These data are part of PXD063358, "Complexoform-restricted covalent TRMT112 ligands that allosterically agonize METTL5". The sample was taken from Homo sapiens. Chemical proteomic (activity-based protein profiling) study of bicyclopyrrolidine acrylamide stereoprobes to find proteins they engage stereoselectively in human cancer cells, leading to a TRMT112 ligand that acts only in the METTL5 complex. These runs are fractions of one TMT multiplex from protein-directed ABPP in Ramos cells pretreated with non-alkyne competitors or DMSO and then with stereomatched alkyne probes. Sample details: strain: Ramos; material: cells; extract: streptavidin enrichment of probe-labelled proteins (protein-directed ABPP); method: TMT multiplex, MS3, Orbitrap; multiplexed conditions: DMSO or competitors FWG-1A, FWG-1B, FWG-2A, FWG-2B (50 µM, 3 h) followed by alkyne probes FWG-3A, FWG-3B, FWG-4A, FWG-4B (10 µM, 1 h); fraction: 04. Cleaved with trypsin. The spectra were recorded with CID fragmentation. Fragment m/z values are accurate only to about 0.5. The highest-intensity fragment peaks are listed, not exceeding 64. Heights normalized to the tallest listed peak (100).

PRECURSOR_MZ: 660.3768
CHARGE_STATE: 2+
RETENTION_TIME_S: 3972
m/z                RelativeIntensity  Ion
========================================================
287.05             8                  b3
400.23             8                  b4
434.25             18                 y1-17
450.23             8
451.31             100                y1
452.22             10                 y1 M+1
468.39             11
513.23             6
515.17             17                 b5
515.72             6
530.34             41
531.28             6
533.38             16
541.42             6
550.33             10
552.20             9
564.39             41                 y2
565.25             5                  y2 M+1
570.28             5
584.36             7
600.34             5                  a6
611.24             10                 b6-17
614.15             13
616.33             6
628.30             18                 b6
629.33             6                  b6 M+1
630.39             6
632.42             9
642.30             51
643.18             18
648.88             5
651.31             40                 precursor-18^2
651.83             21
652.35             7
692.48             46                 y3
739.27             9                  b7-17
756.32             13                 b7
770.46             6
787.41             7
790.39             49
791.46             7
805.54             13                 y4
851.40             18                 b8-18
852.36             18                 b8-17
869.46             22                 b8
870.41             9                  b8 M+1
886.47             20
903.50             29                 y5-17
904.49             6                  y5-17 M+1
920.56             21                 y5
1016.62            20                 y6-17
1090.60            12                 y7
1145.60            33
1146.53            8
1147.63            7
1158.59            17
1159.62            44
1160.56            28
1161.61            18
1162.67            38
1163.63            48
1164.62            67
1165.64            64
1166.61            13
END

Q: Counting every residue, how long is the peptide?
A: Length: 9 residues.

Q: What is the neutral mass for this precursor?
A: 1318.739 Da, i.e. (m/z − 1.00728) × 2.

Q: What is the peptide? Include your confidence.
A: NDGLDIQLK(+304.21), confident

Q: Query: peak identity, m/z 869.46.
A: The identity of the m/z 869.46 peak is b8: the first 8 residues (NDGLDIQL), charge 1+.

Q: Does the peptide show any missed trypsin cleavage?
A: It has none.

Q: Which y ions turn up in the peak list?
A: y1, y2, y3, y4, y5 and y7.

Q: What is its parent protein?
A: Protein diaphanous homolog 3 (DIAPH3, Q9NSV4), residues 382 to 390.